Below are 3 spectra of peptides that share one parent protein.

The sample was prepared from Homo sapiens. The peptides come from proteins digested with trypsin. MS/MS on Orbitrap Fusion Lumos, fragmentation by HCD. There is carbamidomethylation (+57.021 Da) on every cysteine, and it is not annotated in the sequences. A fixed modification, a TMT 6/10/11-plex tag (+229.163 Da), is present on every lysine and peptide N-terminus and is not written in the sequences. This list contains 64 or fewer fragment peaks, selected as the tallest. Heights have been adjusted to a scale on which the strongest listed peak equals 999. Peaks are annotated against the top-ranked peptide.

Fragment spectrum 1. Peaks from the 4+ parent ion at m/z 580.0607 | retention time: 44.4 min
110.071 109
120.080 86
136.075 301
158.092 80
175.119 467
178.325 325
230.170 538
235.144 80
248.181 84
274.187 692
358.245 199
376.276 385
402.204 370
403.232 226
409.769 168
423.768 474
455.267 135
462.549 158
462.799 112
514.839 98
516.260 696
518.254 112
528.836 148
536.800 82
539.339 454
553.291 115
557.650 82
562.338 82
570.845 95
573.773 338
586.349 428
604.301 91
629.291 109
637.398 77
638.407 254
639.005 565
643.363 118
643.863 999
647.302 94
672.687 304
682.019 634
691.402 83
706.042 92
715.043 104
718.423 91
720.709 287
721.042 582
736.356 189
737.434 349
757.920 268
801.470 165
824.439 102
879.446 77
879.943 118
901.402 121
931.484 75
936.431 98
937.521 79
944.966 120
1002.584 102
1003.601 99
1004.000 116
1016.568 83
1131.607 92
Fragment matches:
175.119  y1
274.187  y2
403.232  y3
518.254  y4
647.302  y5
402.204  y6^2
516.260  y8^2
573.773  y9^2
736.356  y12^2
358.245  b2^2
423.768  b3^2
528.836  b5^2
586.349  b6^2
643.863  b7^2
757.920  b9^2
557.650  b10^3
639.005  b12^3
682.019  b13^3
715.043  b14^3
158.092  y1-NH3
629.291  y5-H2O
901.402  y7-NH3
691.402  b8-H2O^2
230.170  whole tag
Peptide: QKMPLDDLDREDEVR, confident, 99%

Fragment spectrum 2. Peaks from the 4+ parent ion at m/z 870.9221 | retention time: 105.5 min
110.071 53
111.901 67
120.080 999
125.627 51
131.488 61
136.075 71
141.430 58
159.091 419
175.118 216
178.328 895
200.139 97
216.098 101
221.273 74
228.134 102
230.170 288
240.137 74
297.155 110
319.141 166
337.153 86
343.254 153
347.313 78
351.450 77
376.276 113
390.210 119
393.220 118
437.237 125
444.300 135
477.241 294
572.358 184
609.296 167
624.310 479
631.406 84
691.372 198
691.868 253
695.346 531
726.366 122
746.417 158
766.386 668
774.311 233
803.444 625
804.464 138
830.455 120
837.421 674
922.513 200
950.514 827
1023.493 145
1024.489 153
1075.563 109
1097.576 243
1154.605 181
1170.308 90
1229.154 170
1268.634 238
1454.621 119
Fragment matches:
175.118  y1
390.210  y3
477.241  y4
624.310  y5
695.346  y6
766.386  y7
837.421  y8
1023.493  y9
1454.621  y13
343.254  b1
444.300  b2
572.358  b3
746.417  b5
803.444  b6
950.514  b7
1097.576  b8
1154.605  b9
1268.634  b10
922.513  a7
200.139  internal-NL-CO
216.098  internal-QS
228.134  internal-NL
319.141  internal-FGN
120.080  imm F
159.091  imm W
230.170  whole tag
1024.489  y9 M+1
Peptide: LTQSSGFFGNLSMVTNLDDSNWAAAFSSQR, confident, 99%

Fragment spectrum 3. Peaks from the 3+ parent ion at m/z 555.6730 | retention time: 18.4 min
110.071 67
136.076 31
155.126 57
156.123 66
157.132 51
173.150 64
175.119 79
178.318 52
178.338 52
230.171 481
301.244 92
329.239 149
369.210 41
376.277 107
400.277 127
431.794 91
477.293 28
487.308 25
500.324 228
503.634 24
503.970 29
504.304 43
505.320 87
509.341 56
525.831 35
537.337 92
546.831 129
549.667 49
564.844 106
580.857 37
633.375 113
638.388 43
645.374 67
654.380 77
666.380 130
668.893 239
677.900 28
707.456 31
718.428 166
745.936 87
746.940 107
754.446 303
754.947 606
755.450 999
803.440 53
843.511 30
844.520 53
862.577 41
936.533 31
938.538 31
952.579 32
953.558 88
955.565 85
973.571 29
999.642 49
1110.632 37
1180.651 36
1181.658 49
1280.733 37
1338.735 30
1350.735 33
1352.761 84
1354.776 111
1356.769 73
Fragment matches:
376.277  y1
505.320  y2
862.577  y3
431.794  y3^2
999.642  y4
500.324  y4^2
564.844  y5^2
633.375  y6^2
668.893  y7^2
329.239  b1
400.277  b2
537.337  b3
666.380  b4
803.440  b5
580.857  b6^2
645.374  b7^2
487.308  y2-H2O
301.244  a1
509.341  a3
638.388  a4
549.667  p-H2O^3
110.071  imm H
230.171  whole tag
Peptide: VAHEHKEK, confident, 99%

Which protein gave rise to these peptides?
Nuclear pore complex protein Nup107 (NUP107, P57740).

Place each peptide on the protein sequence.
LTQSSGFFGNLSMVTNLDDSNWAAAFSSQR (89-118), QKMPLDDLDREDEVR (331-345), VAHEHKEK (786-793).

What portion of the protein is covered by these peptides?
Coverage by residue: 53 of 925 (6%).